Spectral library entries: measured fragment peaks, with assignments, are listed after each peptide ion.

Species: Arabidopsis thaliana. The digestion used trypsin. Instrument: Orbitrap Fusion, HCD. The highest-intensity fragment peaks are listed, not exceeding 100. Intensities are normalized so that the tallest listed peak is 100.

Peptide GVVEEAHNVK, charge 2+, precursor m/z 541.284
84.081 4 imm K-NH3
91.822 3
107.281 3
110.072 8 imm H
129.104 100 a(2)+
130.087 5 y(1)-NH3+
147.115 12 y(1)+
157.099 45 b(2)+
171.151 3
181.619 15
181.639 11
201.126 17 internal-VE-CO
211.148 11
229.122 24 internal-VE
246.053 3
256.169 22 b(3)+
323.150 4 internal-AHN
340.186 6 y(6)-H2O++
343.201 6 y(3)-NH3+
360.231 15 y(3)+
369.197 6
404.708 24 y(7)-H2O++
413.712 12 y(7)++
445.239 5
452.191 5
463.248 59 y(8)++
467.194 5 internal-EEAH
497.291 25 y(4)+
514.266 4
538.270 6
551.272 10
563.227 5
568.329 28 y(5)+
581.240 8
662.305 5
679.359 7 y(6)-H2O+
680.312 27
697.373 58 y(6)+
779.382 11
808.405 17 y(7)-H2O+
826.418 82 y(7)+
836.398 7 b(8)+
925.488 58 y(8)+
925.657 4
935.471 8 b(9)+
1090.564 4
Chance of being right: 99%

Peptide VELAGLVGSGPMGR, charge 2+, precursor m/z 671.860
102.055 1 imm E
103.384 1
103.391 1
111.277 1
115.086 1
143.118 2 internal-GL-CO
147.076 1
157.133 2 internal-LA-CO
171.113 2 internal-GL
175.119 3 y(1)+
181.627 7
183.112 1
185.128 4 internal-LA
197.128 1
201.123 21 a(2)+
215.139 2 internal-EL-CO
216.097 1
217.118 3
226.118 2
228.134 2
229.118 61 b(2)+
232.140 4 y(2)+
242.150 12 internal-LAG
243.134 3 internal-EL
255.134 1
270.181 2 internal-GLV
296.160 3 internal-ELA-H2O
296.197 2
297.182 2
300.155 2
313.223 4
314.170 2 internal-ELA
327.239 6
341.218 6 internal-AGLV
342.202 23 b(3)+
353.181 4
355.234 4 internal-LAGL
357.176 2
368.219 1
371.192 5 internal-ELAG
385.245 2 a(4)+
399.224 3
409.281 3
410.265 3
413.239 4 b(4)+
424.252 1
425.241 3
426.308 3
438.271 2
440.279 1
442.265 5 a(5)+
443.207 2 y(4)-NH3+
452.253 2 b(5)-H2O+
454.302 2
456.281 3
460.232 6 y(4)+
466.266 3
470.261 11 b(5)+
477.200 1
481.299 3
484.277 6
498.294 1
500.226 2 y(5)-NH3+
512.305 2
517.254 14 y(5)+
524.307 2
538.326 3
555.349 6 a(6)+
565.335 2 b(6)-H2O+
569.327 3
583.346 8 b(6)+
604.286 15 y(6)+
625.286 1
626.260 1
643.294 3 y(7)-H2O+
644.279 4 y(7)-NH3+
661.307 100 y(7)+
662.850 1 prec-H2O++
682.412 2 b(7)+
742.363 2 y(8)-H2O+
743.350 3 y(8)-NH3+
760.375 74 y(8)+
873.458 18 y(9)+
898.407 1
912.469 1 y(10)-H2O+
913.458 2 y(10)-NH3+
930.261 1
930.480 77 y(10)+
983.515 1 y(11)-H2O+
1001.275 1
1001.516 47 y(11)+
1114.600 22 y(12)+
1114.882 1
1243.636 2 y(13)+
Chance of being right: 99%

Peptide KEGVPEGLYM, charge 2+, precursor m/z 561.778
84.082 23 imm K-NH3
86.097 16 imm L/I
90.047 2
91.055 2
102.056 2 imm E
104.054 12 imm M
110.072 3
119.050 2
120.082 4
129.104 23
133.034 10
136.065 6
136.077 100 imm Y
143.119 2
147.114 2
150.046 2
150.060 35 y(1)+
155.084 11
175.121 4
181.633 5
183.152 3
199.089 4
200.142 2
221.132 2
224.105 2
225.127 2
227.106 7 internal-PE
231.116 2
235.120 2
240.138 4 b(2)-H2O+
241.120 2 b(2)-NH3+
249.128 1
249.164 2
258.149 9 b(2)+
282.183 1
284.128 10 internal-PEG
286.143 1 internal-EGV
293.127 2
296.100 5
301.153 1
313.127 40 y(2)+
318.148 2
318.707 2
320.672 2 b(6)++
334.180 2 internal-GLY
349.184 3 b(7)++
366.736 5
367.237 14
369.220 11
386.248 6 a(4)+
391.729 1
396.232 3 b(4)-H2O+
397.215 20 b(4)-NH3+
414.242 15 b(4)+
432.239 2
441.244 2
462.236 2
473.260 2
482.306 3
497.789 20
513.283 2
525.306 2
530.813 6
532.288 7
552.826 7
553.317 6
569.255 2
575.325 3
577.304 2
584.351 3
635.410 4
636.413 8
640.344 3 b(6)+
654.356 5
660.379 2
669.352 2
674.397 5
679.345 2 b(7)-H2O+
682.345 3
697.362 29 b(7)+
699.421 2
709.334 10 y(6)+
711.375 4
732.461 10
733.466 24
764.452 1
774.420 1
775.411 3
782.453 17 a(8)+
787.477 1
792.436 6 b(8)-H2O+
810.450 60 b(8)+
815.409 2
817.412 2
841.491 1
874.506 5
888.489 2
945.520 6 a(9)+
973.515 14 b(9)+
975.564 2
Chance of being right: 99%

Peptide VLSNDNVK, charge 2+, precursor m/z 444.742
75.257 3
84.044 2
84.081 5 imm K-NH3
86.096 92 imm L/I
86.102 4
110.071 4
125.997 2
129.102 5 y(1)-H2O+
130.086 4 y(1)-NH3+
147.113 6 y(1)+
157.061 2
181.622 5
185.165 100 a(2)+
196.395 2
201.124 3 internal-LS
202.082 8 internal-SN
213.160 18 b(2)+
214.185 2
230.077 7 internal-ND
246.180 6 y(2)+
317.109 6 internal-SND
325.930 2
336.365 2
343.197 3 y(3)-NH3+
344.119 4 internal-NDN
360.176 2
360.225 13 y(3)+
386.128 2
396.115 2
403.157 2
404.158 2
414.129 6
415.126 3
431.151 16 internal-SNDN
458.227 2 y(4)-NH3+
469.169 3
475.252 6 y(4)+
476.251 6
485.199 6
496.181 4
502.225 6
503.227 7
513.199 7
530.221 9
531.223 10
545.246 2
573.266 2
589.292 5 y(5)+
590.295 7
627.274 2
659.311 7
660.297 6
676.325 35 y(6)+
677.328 91
686.309 3
687.310 4
772.401 5
789.406 3 y(7)+
790.413 29
Chance of being right: 99%